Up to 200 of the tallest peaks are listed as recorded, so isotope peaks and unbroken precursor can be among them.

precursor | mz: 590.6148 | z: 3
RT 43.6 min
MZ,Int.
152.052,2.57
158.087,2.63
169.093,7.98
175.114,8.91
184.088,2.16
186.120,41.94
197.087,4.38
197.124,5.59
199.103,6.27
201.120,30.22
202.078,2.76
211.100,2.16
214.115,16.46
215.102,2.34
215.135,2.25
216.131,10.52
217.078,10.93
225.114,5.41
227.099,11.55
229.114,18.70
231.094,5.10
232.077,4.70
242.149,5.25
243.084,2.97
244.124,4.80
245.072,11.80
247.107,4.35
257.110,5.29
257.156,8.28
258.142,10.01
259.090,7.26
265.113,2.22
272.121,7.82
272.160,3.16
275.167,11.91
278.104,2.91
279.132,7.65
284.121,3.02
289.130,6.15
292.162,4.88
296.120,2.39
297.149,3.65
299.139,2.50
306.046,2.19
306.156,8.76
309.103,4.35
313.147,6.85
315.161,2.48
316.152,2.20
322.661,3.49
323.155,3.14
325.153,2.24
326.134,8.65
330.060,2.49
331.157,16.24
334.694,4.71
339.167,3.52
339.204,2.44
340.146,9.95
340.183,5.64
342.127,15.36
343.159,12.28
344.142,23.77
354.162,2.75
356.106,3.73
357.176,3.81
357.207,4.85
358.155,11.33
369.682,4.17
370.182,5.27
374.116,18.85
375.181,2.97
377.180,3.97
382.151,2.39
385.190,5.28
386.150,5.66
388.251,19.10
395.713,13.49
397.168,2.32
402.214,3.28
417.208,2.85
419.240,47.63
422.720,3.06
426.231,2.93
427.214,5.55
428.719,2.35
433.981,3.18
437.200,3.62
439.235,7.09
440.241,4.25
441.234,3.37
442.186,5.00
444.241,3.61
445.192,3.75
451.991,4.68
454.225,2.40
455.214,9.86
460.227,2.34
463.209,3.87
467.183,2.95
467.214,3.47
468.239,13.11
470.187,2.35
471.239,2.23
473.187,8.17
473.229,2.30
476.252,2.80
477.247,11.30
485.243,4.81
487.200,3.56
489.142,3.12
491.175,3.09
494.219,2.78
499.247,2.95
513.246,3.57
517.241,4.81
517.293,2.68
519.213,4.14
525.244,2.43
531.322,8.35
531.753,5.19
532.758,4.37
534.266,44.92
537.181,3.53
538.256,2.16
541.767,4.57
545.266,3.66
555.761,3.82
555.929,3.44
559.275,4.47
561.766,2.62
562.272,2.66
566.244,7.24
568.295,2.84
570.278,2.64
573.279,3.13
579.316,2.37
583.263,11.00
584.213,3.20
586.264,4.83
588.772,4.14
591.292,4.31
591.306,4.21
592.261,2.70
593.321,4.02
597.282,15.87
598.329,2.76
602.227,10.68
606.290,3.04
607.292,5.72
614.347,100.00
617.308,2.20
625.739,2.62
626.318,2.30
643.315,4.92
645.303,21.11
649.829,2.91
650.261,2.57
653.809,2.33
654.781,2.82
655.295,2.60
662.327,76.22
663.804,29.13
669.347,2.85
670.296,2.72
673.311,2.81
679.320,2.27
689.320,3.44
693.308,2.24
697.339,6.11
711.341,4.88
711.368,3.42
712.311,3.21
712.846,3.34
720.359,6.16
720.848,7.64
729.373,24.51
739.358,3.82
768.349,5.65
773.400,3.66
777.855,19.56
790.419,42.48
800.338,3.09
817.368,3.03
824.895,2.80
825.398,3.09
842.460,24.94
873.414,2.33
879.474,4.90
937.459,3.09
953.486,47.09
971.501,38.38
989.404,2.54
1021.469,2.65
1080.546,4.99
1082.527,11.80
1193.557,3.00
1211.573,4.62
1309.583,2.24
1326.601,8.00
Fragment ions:
m/z 214.115: b4-NH3^2+
m/z 216.131: b2
m/z 289.130: y2-NH3
m/z 306.156: y2
m/z 313.147: b3-H2O
m/z 322.661: y5-H2O^2+
m/z 323.155: y5-NH3^2+
m/z 331.157: b3
m/z 344.142: int DLD
m/z 356.106: int DEE-H2O
m/z 357.176: int QDL
m/z 374.116: int DEE
m/z 395.713: y6^2+
m/z 402.214: y3-NH3
m/z 419.240: y3
m/z 426.231: b4-H2O
m/z 427.214: b4-NH3
m/z 444.241: b4
m/z 468.239: y7-H2O^2+
m/z 473.187: int DLDE
m/z 477.247: y7^2+
m/z 487.200: int LDEE
m/z 517.241: y4-NH3
m/z 534.266: y4
m/z 537.181: int DEEY
m/z 541.767: y8^2+
m/z 559.275: b5
m/z 597.282: y9-H2O^2+
m/z 606.290: y9^2+
m/z 645.303: y5-NH3
m/z 655.295: y10-NH3^2+
m/z 662.327: y5
m/z 663.804: y10^2+
m/z 670.296: b6-H2O
m/z 711.341: y11-H2O^2+
m/z 720.359: y11^2+
m/z 773.400: y6-NH3
m/z 777.855: y12^2+
m/z 790.419: y6
m/z 800.338: b7-NH3
m/z 817.368: b7
m/z 953.486: y7
m/z 1082.527: y8
m/z 1193.557: y9-H2O
m/z 1211.573: y9
m/z 1309.583: y10-NH3
m/z 1326.601: y10
Candidate sequences:
- SKDLDEEYKQDLMR: almost certain
Elemental formula: C74H120N20O28S; Calculated mass: 1768.8302 Da; Precursor mass error: -4.3 ppm; Share of listed intensity explained: 39%; Bonds covered: 11 of 13; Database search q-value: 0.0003; Species: Pseudomonas phage; Neutral mass: 1768.823 Da

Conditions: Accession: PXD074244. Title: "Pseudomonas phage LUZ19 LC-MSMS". Sample species: Pseudomonas phage LUZ19. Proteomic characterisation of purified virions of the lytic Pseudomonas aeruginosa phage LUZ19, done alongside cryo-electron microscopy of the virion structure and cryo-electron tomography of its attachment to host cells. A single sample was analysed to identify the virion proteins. The enzyme used for digestion was trypsin. Acquired on impact II.